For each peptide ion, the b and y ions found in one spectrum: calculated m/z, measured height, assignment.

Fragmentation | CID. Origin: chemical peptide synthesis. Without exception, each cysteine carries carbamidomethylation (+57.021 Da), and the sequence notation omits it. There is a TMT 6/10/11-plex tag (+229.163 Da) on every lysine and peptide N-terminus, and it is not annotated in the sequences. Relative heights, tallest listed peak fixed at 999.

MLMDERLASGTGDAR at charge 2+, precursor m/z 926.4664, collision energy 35
361.211 80 b1
474.295 90 b2
502.268 20 y10²⁺
566.789 110 y11²⁺
576.274 20 y6
605.335 60 b3
624.302 10 y12²⁺
663.306 30 y7
667.344 10 b10²⁺
720.362 999 b4
734.343 50 y8
746.365 30 y14²⁺
803.892 270 b13²⁺
839.411 120 b14²⁺
847.427 140 y9
849.405 250 b5
1003.528 90 y10
1005.506 80 b6
1118.590 20 b7
1132.571 360 y11
1189.627 30 b8
1247.597 20 y12
1276.659 10 b9
1434.728 10 b11
1491.750 20 b12
1606.777 869 b13
1677.814 40 b14

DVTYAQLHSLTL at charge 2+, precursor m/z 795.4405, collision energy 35
345.197 38 b1
444.266 90 b2
545.313 51 b3
570.325 128 y5
579.311 640 b8²⁺
622.827 999 b9²⁺
679.369 333 b10²⁺
683.409 51 y6
708.377 295 b4
729.893 615 b11²⁺
779.414 102 b5
882.504 26 y8
907.472 346 b6
1020.556 615 b7
1146.615 13 y10
1157.615 64 b8
1245.684 26 y11

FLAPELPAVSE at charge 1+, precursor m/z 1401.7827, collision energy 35
490.323 250 b2
502.251 70 y5
561.360 519 b3
615.335 30 y6
658.413 10 b4
787.455 759 b5
841.430 170 y8
900.539 999 b6
912.467 90 y9
997.592 40 b7
1068.629 290 b8
1167.698 839 b9
1254.729 380 b10

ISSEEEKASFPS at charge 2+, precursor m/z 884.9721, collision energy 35
343.254 30 b1
430.286 30 b2
517.318 10 b3
631.356 130 b7²⁺
646.361 50 b4
666.874 240 b8²⁺
710.390 559 b9²⁺
713.849 10 y11²⁺
775.404 240 b5
783.924 999 b10²⁺
832.451 110 b11²⁺
865.498 60 y6
904.446 70 b6
994.541 40 y7
1123.583 40 y8
1261.704 10 b7
1332.741 10 b8
1339.658 20 y10
1419.773 20 b9
1426.690 70 y11
1566.842 20 b10

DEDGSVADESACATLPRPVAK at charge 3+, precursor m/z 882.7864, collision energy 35
273.694 20 y3²⁺
345.197 120 b1
376.276 50 y1
400.271 10 y5²⁺
447.313 40 y2
448.798 60 y6²⁺
474.240 80 b2
546.381 30 y3
555.863 40 y8²⁺
589.267 629 b3
591.382 60 y9²⁺
643.434 190 y4
646.288 40 b4
671.397 50 y10²⁺
706.916 40 y11²⁺
733.320 100 b5
750.432 240 y12²⁺
799.535 10 y5
814.953 879 y13²⁺
832.389 150 b6
872.467 60 y14²⁺
896.588 160 y6
903.426 90 b7
907.985 200 y15²⁺
957.519 40 y16²⁺
1001.035 20 y17²⁺
1002.463 70 b17²⁺
1009.672 50 y7
1018.453 350 b8
1029.546 999 y18²⁺
1050.989 10 b18²⁺
1087.060 100 y19²⁺
1100.523 30 b19²⁺
1110.720 50 y8
1136.042 30 b20²⁺
1147.495 90 b9
1151.581 110 y20²⁺
1181.757 30 y9
1234.527 40 b10
1305.564 50 b11
1341.787 30 y10
1412.824 20 y11
1465.595 10 b12
1499.857 10 y12
1628.899 10 y13
1743.926 10 y14
1750.764 20 b15

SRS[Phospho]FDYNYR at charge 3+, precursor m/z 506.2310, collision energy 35
175.119 30 y1
237.155 130 b2²⁺
317.202 10 b1
320.654 230 b3²⁺
338.182 40 y2
394.189 50 b4²⁺
452.225 999 y3
473.303 170 b2
533.234 60 b6²⁺
590.255 120 b7²⁺
615.289 659 y4
671.787 70 b8²⁺
730.315 120 y5
787.370 20 b4
877.384 150 y6

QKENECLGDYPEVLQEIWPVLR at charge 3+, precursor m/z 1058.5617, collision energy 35
422.768 60 b3²⁺
456.769 20 y7²⁺
479.790 10 b4²⁺
484.324 120 y4
544.311 80 b5²⁺
624.326 40 b6²⁺
670.404 170 y5
680.868 90 b7²⁺
709.379 100 b8²⁺
715.487 10 b2
739.922 20 y12²⁺
766.893 999 b9²⁺
783.488 70 y6
844.529 20 b3
848.424 420 b10²⁺
878.967 20 y14²⁺
896.951 30 b11²⁺
912.530 80 y7
958.572 20 b4
961.472 140 b12²⁺
964.020 50 y16²⁺
1011.006 70 b13²⁺
1040.589 160 y8
1044.035 80 y17²⁺
1067.548 10 b14²⁺
1087.615 30 b5
1108.556 10 y18²⁺
1131.578 50 b15²⁺
1153.673 120 y9
1196.099 40 b16²⁺
1230.099 20 y20²⁺
1247.645 20 b6
1252.741 160 y10
1345.680 130 b18²⁺
1360.729 30 b7
1381.784 30 y11
1408.728 10 y21²⁺
1417.751 20 b8
1443.741 20 b20²⁺
1478.837 170 y12
1532.778 50 b9
1641.900 100 y13
1695.841 60 b10
1813.948 30 y15

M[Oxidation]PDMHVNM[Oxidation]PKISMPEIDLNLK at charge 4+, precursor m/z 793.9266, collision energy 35
358.747 30 y4²⁺
376.276 360 y1
377.206 80 b1
416.260 20 y5²⁺
429.196 80 b5²⁺
472.803 100 y6²⁺
474.258 30 b2
478.730 80 b6²⁺
489.360 250 y2
535.752 80 b7²⁺
537.324 50 y7²⁺
557.952 40 b10³⁺
585.850 80 y8²⁺
589.285 210 b3
595.647 80 b11³⁺
603.403 480 y3
609.269 140 b8²⁺
620.374 40 y12³⁺
624.658 80 b12³⁺
651.370 30 y9²⁺
652.725 60 y13³⁺
657.796 80 b9²⁺
668.338 220 b13³⁺
694.886 170 y10²⁺
700.689 60 b14³⁺
701.737 80 y14³⁺
716.487 230 y4
720.326 140 b4
739.751 110 y15³⁺
743.703 360 b15³⁺
751.429 170 y11²⁺
772.774 999 y16³⁺
781.398 170 b16³⁺
818.460 80 y17³⁺
819.740 460 b17³⁺
831.514 180 y5
836.425 170 b10²⁺
857.385 529 b5
862.140 280 y18³⁺
892.967 60 b11²⁺
895.449 130 b19³⁺
900.483 40 y19³⁺
930.057 40 y12²⁺
932.834 50 y20³⁺
933.144 320 b20³⁺
936.483 50 b12²⁺
944.598 100 y6
956.453 70 b6
978.584 220 y13²⁺
1002.003 130 b13²⁺
1050.529 20 b14²⁺
1052.102 70 y14²⁺
1070.496 40 b7
1073.640 30 y7
1109.123 70 y15²⁺
1115.051 110 b15²⁺
1158.657 40 y16²⁺
1170.693 120 y8
1171.593 100 b16²⁺
1217.531 20 b8
1227.187 10 y17²⁺
1229.106 40 b17²⁺
1285.648 30 b18²⁺
1301.734 20 y9
1342.670 10 b19²⁺
1388.766 20 y10

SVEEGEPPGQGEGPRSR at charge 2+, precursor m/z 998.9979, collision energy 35
317.202 20 b1
416.271 70 b2
515.305 10 y4
545.313 130 b3
569.292 60 y11²⁺
572.326 120 y5
662.324 30 y13²⁺
674.356 210 b4
726.845 50 y14²⁺
731.377 80 b5
758.390 20 y7
840.900 30 y16²⁺
860.420 999 b6
868.426 20 b15²⁺
886.449 10 y8
911.942 70 b16²⁺
943.470 20 y9
957.473 20 b7
1040.523 10 y10
1111.547 20 b9
1137.576 679 y11
1239.605 30 b10
1266.619 10 y12
1296.627 20 b11
1323.640 140 y13
1425.670 170 b12
1452.683 50 y14
1735.845 20 b15
1822.877 40 b16

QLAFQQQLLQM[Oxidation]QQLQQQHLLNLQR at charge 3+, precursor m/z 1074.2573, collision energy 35
358.229 222 b1
416.262 222 y3
471.313 333 b2
530.305 888 y4
542.350 444 b3
643.389 666 y5
689.418 555 b4
695.899 222 y11²⁺
756.473 777 y6
817.477 444 b5
893.532 999 y7
897.476 111 y14²⁺
945.536 333 b6
961.505 111 y15²⁺
1018.047 333 y16²⁺
1021.590 777 y8
1149.649 555 y9
1186.678 444 b8
1233.150 444 b18²⁺
1277.707 444 y10
1289.692 666 b19²⁺
1299.762 888 b9
1340.211 222 y21²⁺
1346.234 888 b20²⁺
1375.730 222 y22²⁺
1390.791 333 y11
1403.255 555 b21²⁺
1427.821 666 b10
1432.272 333 y23²⁺
1459.797 444 b22²⁺
1518.850 222 y12
1523.827 666 b23²⁺
1574.856 222 b11
1646.909 111 y13
1702.915 111 b12
1830.973 111 b13